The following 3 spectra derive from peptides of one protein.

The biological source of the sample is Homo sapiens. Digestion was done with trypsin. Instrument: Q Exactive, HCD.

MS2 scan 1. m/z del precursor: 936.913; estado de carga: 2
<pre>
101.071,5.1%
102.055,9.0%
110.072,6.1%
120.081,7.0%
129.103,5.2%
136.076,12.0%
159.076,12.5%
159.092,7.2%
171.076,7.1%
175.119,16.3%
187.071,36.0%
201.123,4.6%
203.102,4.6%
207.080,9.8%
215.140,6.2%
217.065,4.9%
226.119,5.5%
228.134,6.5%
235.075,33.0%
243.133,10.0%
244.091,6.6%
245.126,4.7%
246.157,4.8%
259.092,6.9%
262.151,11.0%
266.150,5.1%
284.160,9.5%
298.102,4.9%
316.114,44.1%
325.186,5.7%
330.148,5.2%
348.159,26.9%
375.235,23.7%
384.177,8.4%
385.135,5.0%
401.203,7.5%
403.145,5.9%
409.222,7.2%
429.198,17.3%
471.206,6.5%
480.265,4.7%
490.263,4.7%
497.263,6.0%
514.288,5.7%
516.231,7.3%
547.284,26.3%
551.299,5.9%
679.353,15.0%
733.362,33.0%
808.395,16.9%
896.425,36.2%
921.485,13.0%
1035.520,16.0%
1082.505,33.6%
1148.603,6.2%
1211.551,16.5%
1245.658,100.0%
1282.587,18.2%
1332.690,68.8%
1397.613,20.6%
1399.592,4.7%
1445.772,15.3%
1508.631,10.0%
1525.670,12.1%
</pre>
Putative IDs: {"M(ox)SLQDAEWYWGDISR": "very strong"}
Fragment matches:
m/z 101.07: imm Q
m/z 102.06: imm E
m/z 136.08: imm Y
m/z 159.09: imm W
m/z 171.08: b2-CH4SO
m/z 175.12: y1
m/z 207.08: a2
m/z 217.07: b2-H2O
m/z 235.08: b2
m/z 245.13: y2-NH3
m/z 262.15: y2
m/z 284.16: b3-CH4SO
m/z 298.10: internal DAE-H2O
m/z 316.11: internal DAE
m/z 330.15: b3-H2O
m/z 348.16: b3
m/z 375.24: y3
m/z 490.26: y4
m/z 547.28: y5
m/z 733.36: y6
m/z 896.43: y7
m/z 1082.51: y8
m/z 1211.55: y9
m/z 1282.59: y10
m/z 1397.61: y11
m/z 1508.63: y12-NH3
m/z 1525.67: y12

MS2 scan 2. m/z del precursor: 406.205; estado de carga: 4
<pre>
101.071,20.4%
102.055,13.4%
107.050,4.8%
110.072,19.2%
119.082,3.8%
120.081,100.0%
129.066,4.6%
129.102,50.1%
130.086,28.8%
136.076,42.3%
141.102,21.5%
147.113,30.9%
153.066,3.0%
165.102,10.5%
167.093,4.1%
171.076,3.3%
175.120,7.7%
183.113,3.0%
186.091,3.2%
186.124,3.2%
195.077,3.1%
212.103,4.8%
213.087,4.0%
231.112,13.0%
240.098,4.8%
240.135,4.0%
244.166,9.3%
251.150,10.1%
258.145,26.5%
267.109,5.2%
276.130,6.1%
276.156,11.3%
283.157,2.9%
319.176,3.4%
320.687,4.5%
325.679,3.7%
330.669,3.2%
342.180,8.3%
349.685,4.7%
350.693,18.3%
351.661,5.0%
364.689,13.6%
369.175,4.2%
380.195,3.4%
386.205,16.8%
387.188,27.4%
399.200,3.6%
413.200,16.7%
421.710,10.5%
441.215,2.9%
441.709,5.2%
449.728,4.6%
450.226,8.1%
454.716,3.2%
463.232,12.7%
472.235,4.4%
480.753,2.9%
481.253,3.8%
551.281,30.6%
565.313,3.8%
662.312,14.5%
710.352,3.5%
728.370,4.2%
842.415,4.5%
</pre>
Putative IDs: {"(cam)-KLHEYNTQFQEK": "strong"}
Fragment matches:
m/z 101.07: imm Q
m/z 102.06: imm E
m/z 110.07: imm H
m/z 120.08: imm F
m/z 129.10: y1-H2O
m/z 130.09: y1-NH3
m/z 136.08: imm Y
m/z 141.10: b2-H2O(2+)
m/z 147.11: y1
m/z 186.12: b1
m/z 251.15: internal LH
m/z 258.15: y2-H2O
m/z 267.11: internal HE
m/z 276.16: y2
m/z 283.16: b4(2+)
m/z 364.69: b5(2+)
m/z 380.20: internal LHE
m/z 386.21: y3-H2O
m/z 387.19: y3-NH3
m/z 413.20: b6-NH3(2+)
m/z 421.71: b6(2+)
m/z 463.23: b7-H2O(2+)
m/z 472.24: b7(2+)
m/z 551.28: y4
m/z 565.31: b4
m/z 662.31: y10(2+)
m/z 710.35: b5-H2O
m/z 728.37: b5
m/z 842.42: b6

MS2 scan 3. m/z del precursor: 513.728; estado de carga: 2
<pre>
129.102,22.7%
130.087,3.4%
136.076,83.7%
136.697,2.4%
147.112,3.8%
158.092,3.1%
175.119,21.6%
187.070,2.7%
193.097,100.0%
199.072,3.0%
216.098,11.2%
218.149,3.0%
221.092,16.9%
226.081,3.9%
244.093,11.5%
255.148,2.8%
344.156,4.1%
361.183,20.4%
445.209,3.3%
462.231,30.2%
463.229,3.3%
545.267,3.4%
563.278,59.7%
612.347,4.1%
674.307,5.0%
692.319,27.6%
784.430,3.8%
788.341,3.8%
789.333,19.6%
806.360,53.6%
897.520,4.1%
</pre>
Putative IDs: {"GYNETTGER": "very strong"}
Fragment matches:
m/z 136.08: imm Y
m/z 158.09: y1-NH3
m/z 175.12: y1
m/z 187.07: internal GE
m/z 193.10: a2
m/z 216.10: internal NE-CO
m/z 221.09: b2
m/z 226.08: internal NE-H2O
m/z 244.09: internal NE
m/z 344.16: y3-NH3
m/z 361.18: y3
m/z 462.23: y4
m/z 545.27: y5-H2O
m/z 563.28: y5
m/z 674.31: y6-H2O
m/z 692.32: y6
m/z 789.33: y7-NH3
m/z 806.36: y7

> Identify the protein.
Phosphatidylinositol 3-kinase regulatory subunit alpha (PIK3R1, P27986).

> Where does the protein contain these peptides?
GYNETTGER (58-66), MSLQDAEWYWGDISR (326-340), KLHEYNTQFQEK (448-459).

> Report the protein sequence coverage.
Coverage: 36 of 724 residues, 5%.